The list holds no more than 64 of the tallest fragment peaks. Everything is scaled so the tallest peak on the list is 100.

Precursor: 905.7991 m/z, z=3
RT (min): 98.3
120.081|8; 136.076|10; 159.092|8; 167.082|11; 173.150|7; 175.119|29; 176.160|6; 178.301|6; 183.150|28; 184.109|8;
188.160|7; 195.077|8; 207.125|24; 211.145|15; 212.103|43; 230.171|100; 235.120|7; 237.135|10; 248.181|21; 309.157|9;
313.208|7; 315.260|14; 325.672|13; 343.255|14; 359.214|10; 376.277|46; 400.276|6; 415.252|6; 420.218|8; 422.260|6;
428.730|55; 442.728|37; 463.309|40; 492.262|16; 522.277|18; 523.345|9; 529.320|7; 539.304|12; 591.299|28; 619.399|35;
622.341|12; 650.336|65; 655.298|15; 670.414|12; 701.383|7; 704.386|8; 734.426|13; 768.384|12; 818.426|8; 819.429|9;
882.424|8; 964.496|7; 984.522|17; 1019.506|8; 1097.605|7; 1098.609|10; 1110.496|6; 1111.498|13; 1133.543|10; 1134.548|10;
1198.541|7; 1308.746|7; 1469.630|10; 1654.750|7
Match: [TMT6plex]-M[Oxidation]YDLNSNNPNPIISYDGVSK[TMT6plex] (confidence 90%)
Modifications: a TMT 6/10/11-plex tag on the N-terminus, oxidation on M1 and a TMT 6/10/11-plex tag on K20
Molecular formula: C113[13C]8H189N27[15N]2O39S
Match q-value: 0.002
Source protein: Target of rapamycin complex subunit LST8 (Mlst8, Q9DCJ1)
Location: 67-86
Protein's organism: Mus musculus
Stretches of unproven order: M1-D3, S6-I12, S14-Y15, G17-V18
Peak annotations:
120.081|8 ?; 136.076|10 imm Y; 159.092|8 ?; 167.082|11 ?; 173.150|7 ?; 175.119|29 ?; 176.160|6 ?; 178.301|6 ?; 183.150|28 ?; 184.109|8 ?;
188.160|7 ?; 195.077|8 ?; 207.125|24 ?; 211.145|15 ?; 212.103|43 ?; 230.171|100 cleaved tag; 235.120|7 ?; 237.135|10 ?; 248.181|21 ?; 309.157|9 ?;
313.208|7 ?; 315.260|14 ?; 325.672|13 ?; 343.255|14 ?; 359.214|10 ?; 376.277|46 y(1); 400.276|6 ?; 415.252|6 ?; 420.218|8 ?; 422.260|6 ?;
428.730|55 ?; 442.728|37 ?; 463.309|40 y(2); 492.262|16 ?; 522.277|18 ?; 523.345|9 ?; 529.320|7 ?; 539.304|12 ?; 591.299|28 b(3)-64; 619.399|35 y(4);
622.341|12 ?; 650.336|65 ?; 655.298|15 b(3); 670.414|12 ?; 701.383|7 ?; 704.386|8 b(4)-64; 734.426|13 y(5); 768.384|12 b(4); 818.426|8 b(5)-64; 819.429|9 ?;
882.424|8 b(5); 964.496|7 ?; 984.522|17 y(7); 1019.506|8 b(7)-64; 1097.605|7 y(8); 1098.609|10 y(8) isotope; 1110.496|6 ?; 1111.498|13 ?; 1133.543|10 b(8)-64; 1134.548|10 b(8)-64 isotope;
1198.541|7 ?; 1308.746|7 ?; 1469.630|10 ?; 1654.750|7 ?

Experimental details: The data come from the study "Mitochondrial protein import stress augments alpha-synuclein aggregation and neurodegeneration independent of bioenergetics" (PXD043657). Sample origin: Mus musculus. Conditions of this sample: material: spinal cord, Triton X-100 insoluble fraction; extract: 0.5% Triton X-100 insoluble fraction. For digestion, trypsin was used. These spectra were measured on Orbitrap Fusion Lumos.